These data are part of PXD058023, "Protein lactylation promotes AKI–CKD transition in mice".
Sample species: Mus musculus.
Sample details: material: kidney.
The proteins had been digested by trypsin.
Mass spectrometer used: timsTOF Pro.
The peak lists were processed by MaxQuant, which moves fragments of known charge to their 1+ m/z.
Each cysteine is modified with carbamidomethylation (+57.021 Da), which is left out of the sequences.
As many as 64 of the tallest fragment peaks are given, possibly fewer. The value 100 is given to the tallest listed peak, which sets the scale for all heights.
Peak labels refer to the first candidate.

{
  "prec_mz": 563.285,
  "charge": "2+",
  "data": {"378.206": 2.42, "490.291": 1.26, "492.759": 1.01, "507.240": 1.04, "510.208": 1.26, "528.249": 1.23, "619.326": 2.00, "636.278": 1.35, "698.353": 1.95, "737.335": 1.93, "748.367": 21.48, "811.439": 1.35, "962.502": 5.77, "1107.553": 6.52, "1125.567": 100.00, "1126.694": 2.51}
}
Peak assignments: b2 378.206, y4 490.291, b3 507.240, y5 619.326, b4 636.278, b5 737.335, y6 748.367, y7 962.502, p 1125.567
ID: YK(+86.04)EETIEK
Assignment confidence: fairly high
Alternative assignments: none
Modifications: hydroxyisobutyrylation on K2
Elemental formula: C50H80N10O19
Calculated mass: 1124.5601 Da
Share of listed intensity explained: 90%
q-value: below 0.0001
Observed mass: 1124.555 Da
Stretches of unproven order: I6-K8